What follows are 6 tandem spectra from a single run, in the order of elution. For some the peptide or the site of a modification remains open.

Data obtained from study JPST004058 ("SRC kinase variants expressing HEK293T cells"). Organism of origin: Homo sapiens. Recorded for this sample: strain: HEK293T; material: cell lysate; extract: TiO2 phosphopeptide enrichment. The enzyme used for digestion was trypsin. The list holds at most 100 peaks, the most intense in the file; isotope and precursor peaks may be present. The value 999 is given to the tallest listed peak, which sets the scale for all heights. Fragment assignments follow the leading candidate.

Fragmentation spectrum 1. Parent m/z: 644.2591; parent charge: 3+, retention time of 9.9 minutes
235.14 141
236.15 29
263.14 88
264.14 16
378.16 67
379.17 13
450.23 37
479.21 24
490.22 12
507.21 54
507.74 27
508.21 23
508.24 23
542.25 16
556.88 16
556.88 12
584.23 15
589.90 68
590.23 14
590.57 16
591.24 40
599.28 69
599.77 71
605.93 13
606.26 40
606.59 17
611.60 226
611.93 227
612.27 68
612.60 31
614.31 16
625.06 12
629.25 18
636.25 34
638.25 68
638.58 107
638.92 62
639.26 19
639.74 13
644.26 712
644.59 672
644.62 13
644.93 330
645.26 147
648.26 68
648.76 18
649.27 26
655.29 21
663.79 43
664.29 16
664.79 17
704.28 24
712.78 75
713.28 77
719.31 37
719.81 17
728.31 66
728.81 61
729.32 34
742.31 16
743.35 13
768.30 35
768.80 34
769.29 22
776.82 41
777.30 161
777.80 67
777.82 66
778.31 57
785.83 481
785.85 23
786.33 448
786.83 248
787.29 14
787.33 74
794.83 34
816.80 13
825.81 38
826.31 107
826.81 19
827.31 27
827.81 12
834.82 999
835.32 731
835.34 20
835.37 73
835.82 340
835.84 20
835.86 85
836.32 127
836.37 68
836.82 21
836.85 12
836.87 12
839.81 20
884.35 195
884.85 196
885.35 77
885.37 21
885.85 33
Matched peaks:
777.30: y10++
834.82: y11++
556.88: y11+++
884.35: y12++
589.90: y12+++
263.14: b2+
378.16: b3+
479.21: b4+
507.21: b7++
636.25: y8-H2O++
768.30: y10-H2O++
825.81: y11-H2O++
826.31: y11-NH3++
235.14: a2+
611.60: p-H3PO4+++
638.25: p-H2O+++
638.58: p-NH3+++
644.26: p+++
508.24: DTYK internal
236.15: a2+ iso1
264.14: b2+ iso1
379.17: b3+ iso1
590.23: y12+++ iso1
590.57: y12+++ iso2
611.93: p-H3PO4+++ iso1
612.27: p-H3PO4+++ iso2
612.60: p-H3PO4+++ iso3
638.92: p-NH3+++ iso1
644.59: p+++ iso1
644.93: p+++ iso2
645.26: p+++ iso3
768.80: y10-H2O++ iso1
777.80: y10++ iso1
778.31: y10++ iso2
826.81: y11-NH3++ iso1
827.31: y11-NH3++ iso2
827.81: y11-NH3++ iso3
835.32: y11++ iso1
835.82: y11++ iso2
836.32: y11++ iso3
884.85: y12++ iso1
885.35: y12++ iso2
885.85: y12++ iso3
Candidate peptides:
- YVDTYKY[+79.9663]LEEEY[+79.9663]R [0.30]
- YVDT[+79.9663]YKY[+79.9663]LEEEYR [0.20]
- YVDTY[+79.9663]KY[+79.9663]LEEEYR [0.10]
- YVDT[+79.9663]YKYLEEEY[+79.9663]R [0.10]

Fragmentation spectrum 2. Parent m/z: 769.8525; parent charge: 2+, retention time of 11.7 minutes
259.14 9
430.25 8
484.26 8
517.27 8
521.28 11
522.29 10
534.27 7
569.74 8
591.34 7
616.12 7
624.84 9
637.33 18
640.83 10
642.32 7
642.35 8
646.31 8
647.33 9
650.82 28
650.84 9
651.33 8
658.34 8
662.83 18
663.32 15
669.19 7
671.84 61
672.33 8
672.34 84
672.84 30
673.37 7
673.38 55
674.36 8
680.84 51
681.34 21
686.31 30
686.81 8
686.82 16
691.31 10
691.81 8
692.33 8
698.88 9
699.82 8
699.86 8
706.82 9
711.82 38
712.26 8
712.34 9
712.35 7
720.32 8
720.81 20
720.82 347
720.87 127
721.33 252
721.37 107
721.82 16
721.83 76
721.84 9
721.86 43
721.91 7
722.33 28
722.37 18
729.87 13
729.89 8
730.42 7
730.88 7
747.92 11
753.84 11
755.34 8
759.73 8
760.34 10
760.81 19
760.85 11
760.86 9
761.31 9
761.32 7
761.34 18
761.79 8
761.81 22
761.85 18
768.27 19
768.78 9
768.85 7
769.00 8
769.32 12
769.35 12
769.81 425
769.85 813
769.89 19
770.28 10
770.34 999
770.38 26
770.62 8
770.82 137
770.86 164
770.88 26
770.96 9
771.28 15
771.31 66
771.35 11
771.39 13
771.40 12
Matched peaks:
646.31: y6+
720.32: y14++
720.87: p-H3PO4++
760.85: p-H2O++
761.34: p-NH3++
769.85: p++
721.37: p-H3PO4++ iso1
761.85: p-NH3++ iso1
Candidate peptides:
- VGSAAPSRS[+79.9663]PSETGR [0.55]
- VGSAAPS[+79.9663]RSPSETGR [0.30]
From protein: Protein FAM8A1 (FAM8A1, Q9UBU6)

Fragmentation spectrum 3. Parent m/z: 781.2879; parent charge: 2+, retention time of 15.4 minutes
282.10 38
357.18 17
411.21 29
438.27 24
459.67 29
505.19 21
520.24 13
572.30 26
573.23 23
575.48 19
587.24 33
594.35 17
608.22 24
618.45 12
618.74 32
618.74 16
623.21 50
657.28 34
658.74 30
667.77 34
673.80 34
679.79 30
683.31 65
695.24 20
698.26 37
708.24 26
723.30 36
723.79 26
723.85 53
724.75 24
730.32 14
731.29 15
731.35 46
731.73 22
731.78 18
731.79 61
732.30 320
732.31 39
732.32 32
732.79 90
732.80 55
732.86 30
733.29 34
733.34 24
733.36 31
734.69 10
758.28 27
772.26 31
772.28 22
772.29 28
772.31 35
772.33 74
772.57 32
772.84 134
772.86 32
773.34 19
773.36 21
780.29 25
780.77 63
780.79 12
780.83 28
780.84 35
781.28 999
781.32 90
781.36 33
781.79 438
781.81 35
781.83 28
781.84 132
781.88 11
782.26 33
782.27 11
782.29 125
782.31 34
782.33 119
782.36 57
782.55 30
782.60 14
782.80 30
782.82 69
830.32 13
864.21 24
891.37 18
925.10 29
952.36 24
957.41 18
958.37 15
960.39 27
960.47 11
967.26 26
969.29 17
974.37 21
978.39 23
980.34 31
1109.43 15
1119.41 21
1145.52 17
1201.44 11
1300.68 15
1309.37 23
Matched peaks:
891.37: y6+
978.39: y7+
1109.43: y8+
724.75: y11++
708.24: b11++
960.39: y7-H2O+
573.23: b6-H3PO4+
732.30: p-H3PO4++
772.28: p-H2O++
781.28: p++
781.79: p++ iso1
Candidate peptides:
- LDGS[+79.9663]MSY[+79.9663]SEREK [0.80]

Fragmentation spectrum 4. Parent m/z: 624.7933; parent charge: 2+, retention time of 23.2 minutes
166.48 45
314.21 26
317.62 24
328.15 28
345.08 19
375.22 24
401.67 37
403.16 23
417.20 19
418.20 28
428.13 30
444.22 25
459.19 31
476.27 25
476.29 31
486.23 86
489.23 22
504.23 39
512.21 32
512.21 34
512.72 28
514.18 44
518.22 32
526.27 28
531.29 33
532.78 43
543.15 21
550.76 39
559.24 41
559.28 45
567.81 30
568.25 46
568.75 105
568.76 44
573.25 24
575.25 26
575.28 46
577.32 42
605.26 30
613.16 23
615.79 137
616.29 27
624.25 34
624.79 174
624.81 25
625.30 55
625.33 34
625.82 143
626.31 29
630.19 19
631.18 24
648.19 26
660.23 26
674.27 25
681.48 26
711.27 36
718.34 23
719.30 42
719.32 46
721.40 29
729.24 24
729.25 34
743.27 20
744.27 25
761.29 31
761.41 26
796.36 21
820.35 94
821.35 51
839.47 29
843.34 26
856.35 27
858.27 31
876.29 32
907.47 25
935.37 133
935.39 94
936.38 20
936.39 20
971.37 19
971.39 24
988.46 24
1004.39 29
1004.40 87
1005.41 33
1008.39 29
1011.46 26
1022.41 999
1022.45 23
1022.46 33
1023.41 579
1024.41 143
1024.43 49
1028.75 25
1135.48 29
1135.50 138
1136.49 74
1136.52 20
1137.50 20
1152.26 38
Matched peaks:
375.22: y3+
476.27: y4+
719.30: y5+
820.35: y6+
935.37: y7+
1022.41: y8+
1135.50: y9+
568.25: y9++
314.21: b3+
401.67: y6-H2O++
459.19: y7-H2O++
1004.40: y8-H2O+
559.24: y9-H2O++
856.35: b7-H2O+
615.79: p-H2O++
624.79: p++
417.20: LSDT internal
568.76: y9++ iso1
616.29: p-H2O++ iso1
821.35: y6+ iso1
936.38: y7+ iso1
1023.41: y8+ iso1
1024.41: y8+ iso2
Candidate peptides:
- ILSDTY[+79.9663]TVEK [0.99]
Mods: phosphorylation on Y6; Theoretical neutral mass: 1247.5687 Da; Error: +2.7 ppm; Intensity explained: 53%; From protein: HAUS augmin-like complex subunit 4 (HAUS4, Q9H6D7)

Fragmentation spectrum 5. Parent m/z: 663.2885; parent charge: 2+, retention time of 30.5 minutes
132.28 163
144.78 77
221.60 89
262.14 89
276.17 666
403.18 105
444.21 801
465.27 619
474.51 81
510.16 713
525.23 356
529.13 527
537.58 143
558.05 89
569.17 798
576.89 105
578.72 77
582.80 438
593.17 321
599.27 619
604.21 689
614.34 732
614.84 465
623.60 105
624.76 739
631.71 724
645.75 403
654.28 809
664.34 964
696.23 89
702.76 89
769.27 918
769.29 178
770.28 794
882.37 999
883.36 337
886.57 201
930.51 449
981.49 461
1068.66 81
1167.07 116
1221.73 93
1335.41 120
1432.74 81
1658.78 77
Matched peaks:
262.14: y2+
769.27: y5+
882.37: y6+
444.21: b4+
883.36: b7-H2O+
654.28: p-H2O++
770.28: y5+ iso1
Candidate peptides:
- SENLIY[+79.9663]TYDK [0.80]
- SENLIYTY[+79.9663]DK [0.05]
From protein: Transforming growth factor-beta receptor-associated protein 1 (TGFBRAP1, Q8WUH2)

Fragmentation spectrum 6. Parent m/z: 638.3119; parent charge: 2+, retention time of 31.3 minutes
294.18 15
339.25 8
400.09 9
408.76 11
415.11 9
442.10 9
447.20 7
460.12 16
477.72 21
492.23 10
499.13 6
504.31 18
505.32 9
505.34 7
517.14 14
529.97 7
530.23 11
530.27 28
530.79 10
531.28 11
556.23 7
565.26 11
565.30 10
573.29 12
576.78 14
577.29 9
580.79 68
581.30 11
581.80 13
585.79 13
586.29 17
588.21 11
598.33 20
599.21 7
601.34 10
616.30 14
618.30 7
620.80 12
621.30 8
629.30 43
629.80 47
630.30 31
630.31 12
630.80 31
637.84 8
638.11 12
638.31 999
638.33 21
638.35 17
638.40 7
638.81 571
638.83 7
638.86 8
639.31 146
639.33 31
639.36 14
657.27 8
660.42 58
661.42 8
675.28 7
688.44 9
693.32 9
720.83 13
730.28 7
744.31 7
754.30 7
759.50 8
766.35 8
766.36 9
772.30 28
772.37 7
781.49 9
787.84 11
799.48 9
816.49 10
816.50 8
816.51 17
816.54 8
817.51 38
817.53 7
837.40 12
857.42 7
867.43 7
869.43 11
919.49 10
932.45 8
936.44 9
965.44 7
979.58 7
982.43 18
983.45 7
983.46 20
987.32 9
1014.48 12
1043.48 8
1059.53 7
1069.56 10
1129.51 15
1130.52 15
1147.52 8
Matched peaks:
294.18: y2+
504.31: y4+
660.42: y5+
759.50: y6+
816.50: y7+
408.76: y7++
1059.53: y8+
530.27: y8++
580.79: y9++
460.12: b3+
517.14: b4+
772.30: b6+
982.43: b8+
1129.51: b9+
565.26: b9++
799.48: y7-NH3+
442.10: b3-H2O+
499.13: b4-H2O+
754.30: b6-H2O+
744.31: a6+
629.30: p-H2O++
629.80: p-NH3++
638.31: p++
556.23: Y[+79.9663]GVR internal
505.32: y4+ iso1
581.30: y9++ iso1
581.80: y9++ iso2
630.30: p-NH3++ iso1
630.31: p-NH3++ iso1
630.80: p-NH3++ iso2
Candidate peptides:
- DTY[+79.9663]GVRPLFK [0.99]
Mods: phosphorylation on Y3; Theoretical neutral mass: 1274.6060 Da; Error: +2.5 ppm; Intensity explained: 52%; From protein: Asparagine synthetase [glutamine-hydrolyzing] (ASNS, P08243)